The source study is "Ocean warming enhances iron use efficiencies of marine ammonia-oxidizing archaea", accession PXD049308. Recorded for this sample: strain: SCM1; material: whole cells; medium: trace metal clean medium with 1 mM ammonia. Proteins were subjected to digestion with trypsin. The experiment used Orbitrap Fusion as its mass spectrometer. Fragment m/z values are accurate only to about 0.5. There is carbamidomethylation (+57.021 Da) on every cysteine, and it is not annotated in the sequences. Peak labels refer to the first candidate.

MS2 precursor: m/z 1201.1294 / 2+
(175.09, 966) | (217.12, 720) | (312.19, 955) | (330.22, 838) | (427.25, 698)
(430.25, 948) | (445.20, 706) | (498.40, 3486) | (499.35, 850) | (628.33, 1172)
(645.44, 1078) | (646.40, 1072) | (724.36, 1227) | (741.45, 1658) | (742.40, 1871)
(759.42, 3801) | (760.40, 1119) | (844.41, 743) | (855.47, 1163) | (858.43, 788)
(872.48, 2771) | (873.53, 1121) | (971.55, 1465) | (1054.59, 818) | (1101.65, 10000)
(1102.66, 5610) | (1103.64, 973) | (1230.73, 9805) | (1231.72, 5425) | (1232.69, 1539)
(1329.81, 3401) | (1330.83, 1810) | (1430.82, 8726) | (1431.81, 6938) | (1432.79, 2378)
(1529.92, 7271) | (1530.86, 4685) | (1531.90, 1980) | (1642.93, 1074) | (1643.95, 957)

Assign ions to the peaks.
175.09 y1 +R; 498.40 y4 +PII; 873.53 y7 +NNF; 1101.65 y9 +PM; 1230.73 y10 +E; 1329.81 y11 +V; 1430.82 y12 +T; 1529.92 y13 +V; 1642.93 y14 +I; 330.22 b3 +ISE; 872.48 b8; 971.55 b9 +V; 312.19 b3-H2O; 742.40 b7-NH3; 855.47 b8-NH3; 1054.59 b10-H2O; 844.41 a8; 628.33 b6-NH3 or y5-NH3; 645.44 y5 or b6; 741.45 b7-H2O or y6-H2O; 759.42 b7 or y6; 499.35 y4 M+1; 1102.66 y9 M+1; 1231.72 y10 M+1; 1330.83 y11 M+1; 1431.81 y12 M+1; 1530.86 y13 M+1; 1643.95 y14 M+1

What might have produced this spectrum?
ISELDSNIVTVEPMNNFPIIR
ID confidence: confident

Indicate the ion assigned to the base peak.
The m/z 1101.65 peak is y9, meaning the last 9 residues (PMNNFPIIR), charge 1+.